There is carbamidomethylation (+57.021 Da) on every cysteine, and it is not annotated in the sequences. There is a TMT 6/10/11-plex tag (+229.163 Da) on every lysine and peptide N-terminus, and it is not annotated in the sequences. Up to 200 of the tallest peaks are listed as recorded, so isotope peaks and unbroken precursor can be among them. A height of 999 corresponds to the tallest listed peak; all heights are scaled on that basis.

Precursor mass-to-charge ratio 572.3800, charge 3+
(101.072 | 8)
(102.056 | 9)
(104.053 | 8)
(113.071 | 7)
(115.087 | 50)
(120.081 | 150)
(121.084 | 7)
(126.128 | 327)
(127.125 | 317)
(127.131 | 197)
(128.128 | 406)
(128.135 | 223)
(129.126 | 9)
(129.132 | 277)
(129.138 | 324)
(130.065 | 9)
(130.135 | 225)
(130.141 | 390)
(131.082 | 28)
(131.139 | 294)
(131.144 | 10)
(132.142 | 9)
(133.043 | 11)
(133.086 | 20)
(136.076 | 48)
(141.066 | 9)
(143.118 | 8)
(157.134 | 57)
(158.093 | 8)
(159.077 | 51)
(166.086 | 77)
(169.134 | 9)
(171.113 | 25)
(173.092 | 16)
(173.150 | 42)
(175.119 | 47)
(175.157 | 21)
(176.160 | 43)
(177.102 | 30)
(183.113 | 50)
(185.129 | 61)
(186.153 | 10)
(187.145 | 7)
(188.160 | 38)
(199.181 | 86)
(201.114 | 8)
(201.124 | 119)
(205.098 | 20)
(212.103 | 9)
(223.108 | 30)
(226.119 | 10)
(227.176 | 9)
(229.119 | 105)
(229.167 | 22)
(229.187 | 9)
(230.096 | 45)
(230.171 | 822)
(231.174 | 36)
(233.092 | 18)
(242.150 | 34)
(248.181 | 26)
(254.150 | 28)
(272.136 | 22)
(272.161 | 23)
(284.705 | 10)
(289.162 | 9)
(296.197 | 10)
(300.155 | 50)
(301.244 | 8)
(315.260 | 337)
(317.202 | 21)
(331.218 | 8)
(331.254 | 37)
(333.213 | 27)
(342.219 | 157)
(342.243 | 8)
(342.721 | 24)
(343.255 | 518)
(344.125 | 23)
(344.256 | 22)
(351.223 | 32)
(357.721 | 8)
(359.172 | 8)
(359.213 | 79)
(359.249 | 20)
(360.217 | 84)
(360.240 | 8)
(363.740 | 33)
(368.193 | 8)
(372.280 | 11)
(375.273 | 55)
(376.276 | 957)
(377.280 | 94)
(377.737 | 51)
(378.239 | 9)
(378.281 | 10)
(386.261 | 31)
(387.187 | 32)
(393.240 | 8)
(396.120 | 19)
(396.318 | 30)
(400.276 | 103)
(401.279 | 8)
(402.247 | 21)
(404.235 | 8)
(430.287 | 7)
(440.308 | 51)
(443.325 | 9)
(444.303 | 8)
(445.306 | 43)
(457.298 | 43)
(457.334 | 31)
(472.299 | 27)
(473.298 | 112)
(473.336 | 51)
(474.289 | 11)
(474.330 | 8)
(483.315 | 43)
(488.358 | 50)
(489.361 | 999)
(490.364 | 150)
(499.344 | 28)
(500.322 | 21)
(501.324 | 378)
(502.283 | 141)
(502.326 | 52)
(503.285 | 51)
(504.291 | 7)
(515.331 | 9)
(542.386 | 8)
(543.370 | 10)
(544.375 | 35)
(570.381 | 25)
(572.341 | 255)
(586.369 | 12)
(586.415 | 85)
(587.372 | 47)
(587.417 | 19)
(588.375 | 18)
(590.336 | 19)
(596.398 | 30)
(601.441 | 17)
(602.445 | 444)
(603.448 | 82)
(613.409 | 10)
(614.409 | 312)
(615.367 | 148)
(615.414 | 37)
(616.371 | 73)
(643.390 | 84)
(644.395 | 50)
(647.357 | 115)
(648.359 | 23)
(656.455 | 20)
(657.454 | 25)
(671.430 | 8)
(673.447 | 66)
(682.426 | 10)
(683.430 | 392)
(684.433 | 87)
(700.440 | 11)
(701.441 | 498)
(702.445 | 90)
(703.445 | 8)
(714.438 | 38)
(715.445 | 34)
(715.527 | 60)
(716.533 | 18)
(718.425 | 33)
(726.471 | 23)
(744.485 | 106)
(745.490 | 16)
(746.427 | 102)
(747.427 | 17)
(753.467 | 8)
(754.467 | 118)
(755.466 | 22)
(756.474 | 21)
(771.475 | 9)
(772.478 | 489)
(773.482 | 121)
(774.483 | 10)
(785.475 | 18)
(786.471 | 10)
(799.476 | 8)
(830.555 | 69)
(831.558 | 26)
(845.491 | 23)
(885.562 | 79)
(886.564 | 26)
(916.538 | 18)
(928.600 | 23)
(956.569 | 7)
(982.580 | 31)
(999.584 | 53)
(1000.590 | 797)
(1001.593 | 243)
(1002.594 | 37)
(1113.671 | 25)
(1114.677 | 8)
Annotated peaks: y1 +K 376.276; y2 +I 489.361; y3 +L 602.445; y4 +I 715.527; y5 +D 830.555; b1 +L 343.255; b2 +G 400.276; b3 +T 501.324; b4 +L 614.409; b5 +S 701.441; b6 +A 772.478; b7 +L 885.562; b8 +D 1000.590; b9 +I 1113.671; y1-17 359.249; b3-18 483.315; b4-18 596.398; b5-18 683.430; b6-18 754.467; b8-18 982.580; a1 315.260; a2 372.280; a4 586.415; a5 673.447; a6 744.485; int. GT-28 131.082; int. GT-18 141.066; int. AL-28 157.134; int. GT 159.077; int. LS-18 183.113; int. AL 185.129; int. IL-28 199.181; int. LS 201.124; int. IL 227.176; int. LD 229.119; int. GTL-18 254.150; int. GTL 272.161; int. ALD 300.155; int. SALD 387.187; cleaved tag 230.171; reporter 126.128; reporter 127.125; reporter 127.131; reporter 128.128; reporter 128.135; reporter 129.126; reporter 129.132; reporter 129.138; reporter 130.135; reporter 130.141; reporter 131.139; reporter 131.144; reporter isotope 132.142; cleaved tag isotope 231.174; b1 isotope 344.256; y1 isotope 377.280; y1 2nd isotope 378.281; b2 isotope 401.279; y2 isotope 490.364; b3 isotope 502.326; a4 isotope 587.417; y3 isotope 603.448; b4 isotope 615.414; b5-18 isotope 684.433; b5 isotope 702.445; b5 2nd isotope 703.445; y4 isotope 716.533; a6 isotope 745.490; b6-18 isotope 755.466; b6-18 2nd isotope 756.474; b6 isotope 773.482; b6 2nd isotope 774.483; y5 isotope 831.558; b7 isotope 886.564; b8 isotope 1001.593; b8 2nd isotope 1002.594; b9 isotope 1114.677
Rank 1: LGTLSALDILIK (90%)
Modifications: only the fixed ones
Elemental formula: C74[13C]8H145N15[15N]2O21
Calculated mass: 1714.1010 Da
Matched intensity: 76%
Bonds covered: 11 of 11
From protein: Cullin-associated NEDD8-dissociated protein 1 (Cand1, Q6ZQ38)
Protein's organism: Mus musculus
Measured neutral mass: 1714.118 Da

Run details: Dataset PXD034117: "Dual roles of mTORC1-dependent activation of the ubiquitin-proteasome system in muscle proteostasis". The biological source of the sample is Mus musculus. Sample details: material: skeletal muscle. Digestion enzyme: trypsin. The peptides were measured on Q Exactive HF.